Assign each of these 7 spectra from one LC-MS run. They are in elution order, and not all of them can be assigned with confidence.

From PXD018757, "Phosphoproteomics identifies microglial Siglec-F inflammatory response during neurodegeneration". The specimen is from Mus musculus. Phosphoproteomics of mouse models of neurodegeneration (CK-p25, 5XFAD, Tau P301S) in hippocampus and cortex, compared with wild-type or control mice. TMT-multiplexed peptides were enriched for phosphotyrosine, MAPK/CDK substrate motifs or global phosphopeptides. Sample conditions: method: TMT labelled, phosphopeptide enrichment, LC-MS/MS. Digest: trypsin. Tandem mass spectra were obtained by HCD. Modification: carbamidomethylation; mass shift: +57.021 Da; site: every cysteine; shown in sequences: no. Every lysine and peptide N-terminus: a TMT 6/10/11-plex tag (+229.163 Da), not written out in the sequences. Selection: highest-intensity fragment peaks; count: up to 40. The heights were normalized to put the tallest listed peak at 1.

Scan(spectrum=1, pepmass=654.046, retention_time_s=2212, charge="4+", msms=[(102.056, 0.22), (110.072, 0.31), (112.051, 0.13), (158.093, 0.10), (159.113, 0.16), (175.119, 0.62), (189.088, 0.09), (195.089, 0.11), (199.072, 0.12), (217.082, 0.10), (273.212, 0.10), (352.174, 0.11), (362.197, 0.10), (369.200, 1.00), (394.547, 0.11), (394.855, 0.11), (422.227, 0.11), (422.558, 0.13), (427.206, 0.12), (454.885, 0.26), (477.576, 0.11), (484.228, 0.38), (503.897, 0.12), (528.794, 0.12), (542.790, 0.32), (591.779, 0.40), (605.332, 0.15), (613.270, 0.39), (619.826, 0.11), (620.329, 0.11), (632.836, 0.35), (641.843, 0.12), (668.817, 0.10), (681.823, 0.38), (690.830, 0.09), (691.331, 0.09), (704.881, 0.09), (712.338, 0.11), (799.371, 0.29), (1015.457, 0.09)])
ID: RNS(+79.97)RTEEPTM(+15.99)ASESVEN(+0.98)GHR, probability 0.65
Peak assignments:
ion	m/z
imm(E)	102.056
imm(H)	110.072
y1-17	158.093
y1	175.119
internal-SE-28	189.088
internal-GH	195.089
internal-SE-18	199.072
internal-SE	217.082
y3-17	352.174
y3	369.200
b7^3	394.855
b8^3	427.206
y4	484.228
b7-98^2	542.790
b7^2	591.779
y5	613.270
b9-98^2	641.843
b9-18^2	681.823
b9^2	690.830
b9^2 iso1	691.331
y6	712.338
y7	799.371

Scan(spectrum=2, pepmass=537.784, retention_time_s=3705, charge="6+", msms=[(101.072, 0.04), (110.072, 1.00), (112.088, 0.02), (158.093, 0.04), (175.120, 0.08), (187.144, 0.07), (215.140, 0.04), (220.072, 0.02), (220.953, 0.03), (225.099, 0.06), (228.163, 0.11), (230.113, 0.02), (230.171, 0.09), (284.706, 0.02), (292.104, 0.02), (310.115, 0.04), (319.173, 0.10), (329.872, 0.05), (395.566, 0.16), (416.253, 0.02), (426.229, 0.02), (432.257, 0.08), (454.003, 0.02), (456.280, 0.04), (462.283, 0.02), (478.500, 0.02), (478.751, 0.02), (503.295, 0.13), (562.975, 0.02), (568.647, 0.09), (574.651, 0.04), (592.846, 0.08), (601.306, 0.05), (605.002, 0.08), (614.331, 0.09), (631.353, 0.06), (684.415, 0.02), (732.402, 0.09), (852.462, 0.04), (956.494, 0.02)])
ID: EKDRQS(+79.97)PLHGN(+0.98)HITISHTQAIGSR, probability 0.70; or EKDRQS(+79.97)PLHGNHITISHTQAIGSR isolated at M+1, probability 0.20
Protein match: Glucocorticoid-induced transcript 1 protein (Glcci1, Q8K3I9)
Organism: Mus musculus
Peak assignments, assuming the first:
ion	m/z
imm(Q)	101.072
imm(H)	110.072
imm(R-17)	112.088
y1-17	158.093
y1	175.120
internal-IT-28	187.144
internal-IT	215.140
internal-SH	225.099
internal-TQ	230.113
whole tag	230.171
internal-HGN(+0.98)	310.115
y3	319.173
b4^3	329.872
b3^2	416.253
y8-18^2	426.229
y4	432.257
y9^2	478.751
y5	503.295
b6-98^2	592.846
b11^3	601.306
y6-17	614.331
y6	631.353
y7	732.402
b11-98^2	852.462
y9	956.494

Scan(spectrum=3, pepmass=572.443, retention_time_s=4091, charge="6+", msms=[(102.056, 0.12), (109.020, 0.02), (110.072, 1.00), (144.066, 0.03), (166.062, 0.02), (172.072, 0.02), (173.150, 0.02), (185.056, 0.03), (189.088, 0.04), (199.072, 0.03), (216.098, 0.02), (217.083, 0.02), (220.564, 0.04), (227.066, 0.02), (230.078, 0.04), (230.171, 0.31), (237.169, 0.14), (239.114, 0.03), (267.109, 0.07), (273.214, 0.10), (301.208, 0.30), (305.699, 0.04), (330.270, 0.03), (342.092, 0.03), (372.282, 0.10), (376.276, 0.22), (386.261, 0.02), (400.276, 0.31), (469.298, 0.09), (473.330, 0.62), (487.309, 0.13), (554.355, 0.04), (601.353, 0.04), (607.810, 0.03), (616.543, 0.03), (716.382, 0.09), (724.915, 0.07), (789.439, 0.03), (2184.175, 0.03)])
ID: AVSNDNEDTNGDGVHEITSRDS(+79.97)PVHPK isolated at M+1, probability 0.45; or AVSNDNEDTNGDGVHEITS(+79.97)RDSPVHPK isolated at M+1, probability 0.15; or AVSNDNEDT(+79.97)NGDGVHEITSRDSPVHPK isolated at M+1, probability 0.10; or AVSNDNEDT(+79.97)N(+0.98)GDGVHEITSRDSPVHPK, probability 0.10
Peak assignments, assuming the first:
ion	m/z
imm(E)	102.056
imm(H)	110.072
internal-NG	172.072
internal-TS	189.088
internal-DT-18	199.072
internal-TN	216.098
internal-DT	217.083
internal-ND	230.078
whole tag	230.171
y2^2	237.169
internal-HE-28	239.114
internal-HE	267.109
a1	273.214
b1	301.208
y3^2	305.699
a2	372.282
y1	376.276
b2	400.276
b3-18	469.298
y2	473.330
b3	487.309
b4	601.353
b5	716.382

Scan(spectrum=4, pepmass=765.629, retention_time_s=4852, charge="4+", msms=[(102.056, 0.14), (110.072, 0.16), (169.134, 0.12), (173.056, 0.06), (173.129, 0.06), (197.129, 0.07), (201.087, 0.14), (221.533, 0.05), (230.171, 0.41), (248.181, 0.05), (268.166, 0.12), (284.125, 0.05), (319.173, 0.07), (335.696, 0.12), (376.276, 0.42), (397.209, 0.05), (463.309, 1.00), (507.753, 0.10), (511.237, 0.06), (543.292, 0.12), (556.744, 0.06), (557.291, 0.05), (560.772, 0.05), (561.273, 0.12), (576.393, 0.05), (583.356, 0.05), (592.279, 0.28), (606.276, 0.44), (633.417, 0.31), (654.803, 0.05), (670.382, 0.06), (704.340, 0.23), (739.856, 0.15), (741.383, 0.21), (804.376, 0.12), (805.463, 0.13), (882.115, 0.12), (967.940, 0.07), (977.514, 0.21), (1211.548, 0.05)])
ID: RQS(+79.97)SPSCVPVAETSSSIGN(+0.98)GDGISK, probability 0.85
Modifications: phosphorylation on S3 and deamidation on N19
Calculated monoisotopic mass: 3058.4684 Da
Bonds covered: 12 of 24
Protein match: Mitogen-activated protein kinase kinase kinase kinase 5 (Map4k5, Q8BPM2)
Organism: Mus musculus
Peak assignments:
ion	m/z
imm(E)	102.056
internal-VP-28	169.134
internal-GN(+0.98)	173.056
internal-VP	197.129
internal-AE	201.087
whole tag	230.171
internal-PVA	268.166
b4-98^2	335.696
y1	376.276
internal-PVAE	397.209
y2	463.309
b7-98^2	507.753
b7^2	556.744
b8-98^2	557.291
y3	576.393
b3-98	583.356
b8^2	606.276
y4	633.417
b9^2	654.803
b4-98	670.382
b10^2	704.340
b11^2	739.856
b12^2	804.376
y6	805.463
y8	977.514
b8	1211.548

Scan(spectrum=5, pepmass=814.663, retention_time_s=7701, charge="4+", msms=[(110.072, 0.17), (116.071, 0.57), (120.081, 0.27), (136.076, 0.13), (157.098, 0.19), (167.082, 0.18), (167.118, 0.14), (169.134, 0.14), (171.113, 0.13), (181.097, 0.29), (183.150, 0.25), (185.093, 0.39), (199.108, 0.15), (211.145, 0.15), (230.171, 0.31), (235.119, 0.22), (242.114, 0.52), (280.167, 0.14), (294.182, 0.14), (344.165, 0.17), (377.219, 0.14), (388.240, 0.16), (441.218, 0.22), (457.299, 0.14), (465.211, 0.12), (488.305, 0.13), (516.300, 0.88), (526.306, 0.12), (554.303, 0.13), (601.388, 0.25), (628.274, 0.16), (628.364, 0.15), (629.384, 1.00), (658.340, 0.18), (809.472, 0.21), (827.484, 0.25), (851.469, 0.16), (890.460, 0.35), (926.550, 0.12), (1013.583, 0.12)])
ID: none found

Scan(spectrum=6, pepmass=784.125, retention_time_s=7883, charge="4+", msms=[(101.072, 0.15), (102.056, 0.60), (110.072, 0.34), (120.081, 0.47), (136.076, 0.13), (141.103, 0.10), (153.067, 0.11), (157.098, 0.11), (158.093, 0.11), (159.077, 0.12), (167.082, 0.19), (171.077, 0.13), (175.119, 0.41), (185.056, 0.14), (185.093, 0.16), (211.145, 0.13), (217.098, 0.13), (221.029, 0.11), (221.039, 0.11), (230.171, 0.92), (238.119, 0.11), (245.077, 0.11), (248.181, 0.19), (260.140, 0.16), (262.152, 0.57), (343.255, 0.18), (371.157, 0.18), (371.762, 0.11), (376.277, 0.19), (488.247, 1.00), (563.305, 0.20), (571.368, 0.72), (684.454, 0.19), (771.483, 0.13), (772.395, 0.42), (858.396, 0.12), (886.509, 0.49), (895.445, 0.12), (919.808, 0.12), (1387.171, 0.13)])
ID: LLDLSDS(+79.97)TSVASFPSADETDGNLPESR isolated at M+1, probability 0.20; or LLDLSDSTS(+79.97)VASFPSADETDGNLPESR isolated at M+1, probability 0.20; or LLDLSDST(+79.97)SVASFPSADETDGNLPESR isolated at M+1, probability 0.15; or LLDLSDSTSVASFPSADET(+79.97)DGNLPESR isolated at M+1, probability 0.15
Peak assignments, assuming the first:
ion	m/z
imm(E)	102.056
imm(F)	120.081
internal-PS-28	157.098
y1-17	158.093
internal-AS	159.077
internal-PS-18	167.082
y1	175.119
internal-PS	185.093
internal-LP	211.145
whole tag	230.171
internal-DE	245.077
y2	262.152
b1	343.255
internal-PSAD	371.157
y4	488.247
b3	571.368
b4	684.454
b5	771.483
y7	772.395
b6	886.509

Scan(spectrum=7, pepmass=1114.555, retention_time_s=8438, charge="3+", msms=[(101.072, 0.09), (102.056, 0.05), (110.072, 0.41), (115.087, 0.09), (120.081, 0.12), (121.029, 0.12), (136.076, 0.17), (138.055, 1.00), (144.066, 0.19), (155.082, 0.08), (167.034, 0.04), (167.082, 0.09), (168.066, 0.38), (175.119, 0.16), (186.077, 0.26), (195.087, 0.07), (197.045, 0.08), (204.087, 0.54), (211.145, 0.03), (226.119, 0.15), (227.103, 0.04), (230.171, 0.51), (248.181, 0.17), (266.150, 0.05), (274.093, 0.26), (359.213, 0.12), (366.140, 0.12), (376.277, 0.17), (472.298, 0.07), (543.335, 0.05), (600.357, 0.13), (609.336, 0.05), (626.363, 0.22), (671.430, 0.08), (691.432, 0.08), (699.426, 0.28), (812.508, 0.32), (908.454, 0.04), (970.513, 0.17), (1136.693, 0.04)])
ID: ELAGVLPQVHGSWES(+79.97)LNEDWSAPPASVR isolated at M+1, probability 0.50; or ELAGVLPQVHGS(+79.97)WESLNEDWSAPPASVR isolated at M+1, probability 0.35
Protein match: CDC42 effector protein 1 (Cdc42ep1, A0A0R4J0S1)
Organism: Mus musculus
Peak assignments, assuming the first:
ion	m/z
imm(Q)	101.072
imm(E)	102.056
imm(H)	110.072
y1	175.119
whole tag	230.171
internal-APP	266.150
b1	359.213
b2	472.298
b3	543.335
b4	600.357
y6-17	609.336
y6	626.363
a5	671.430
b5	699.426
b6	812.508
y9	970.513
b9	1136.693